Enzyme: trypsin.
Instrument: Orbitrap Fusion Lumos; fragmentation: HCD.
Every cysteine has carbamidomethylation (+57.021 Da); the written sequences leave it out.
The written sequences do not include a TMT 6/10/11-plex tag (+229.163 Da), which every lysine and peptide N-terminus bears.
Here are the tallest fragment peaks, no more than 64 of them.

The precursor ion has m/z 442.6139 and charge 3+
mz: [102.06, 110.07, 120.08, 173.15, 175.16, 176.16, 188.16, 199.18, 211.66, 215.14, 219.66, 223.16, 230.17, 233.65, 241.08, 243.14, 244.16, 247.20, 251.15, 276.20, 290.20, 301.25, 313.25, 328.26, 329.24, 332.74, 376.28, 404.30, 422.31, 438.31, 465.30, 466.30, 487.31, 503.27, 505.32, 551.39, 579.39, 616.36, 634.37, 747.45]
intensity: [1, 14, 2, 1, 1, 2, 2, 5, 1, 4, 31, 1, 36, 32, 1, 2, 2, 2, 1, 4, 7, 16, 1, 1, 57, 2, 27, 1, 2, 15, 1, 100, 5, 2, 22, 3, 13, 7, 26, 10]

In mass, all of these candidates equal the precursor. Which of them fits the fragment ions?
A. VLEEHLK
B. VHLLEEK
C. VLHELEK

Answer: B, VHLLEEK. Matched b and y ions by option: 2 for A, 9 for B and 6 for C.

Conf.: very strong, 99%
Ion assignments: 102.06: immonium E | 110.07: immonium H | 215.14: internal LE-CO | 223.16: internal HL-CO | 230.17: tag ion | 233.65: b2++ | 243.14: internal LE | 244.16: y2-H2O++ | 251.15: internal HL | 290.20: b3++ | 301.25: a1 | 329.24: b1 | 376.28: y1 | 438.31: a2 | 466.30: b2 | 487.31: y2-H2O | 505.32: y2 | 551.39: a3 | 579.39: b3 | 616.36: y3-H2O | 634.37: y3 | 747.45: y4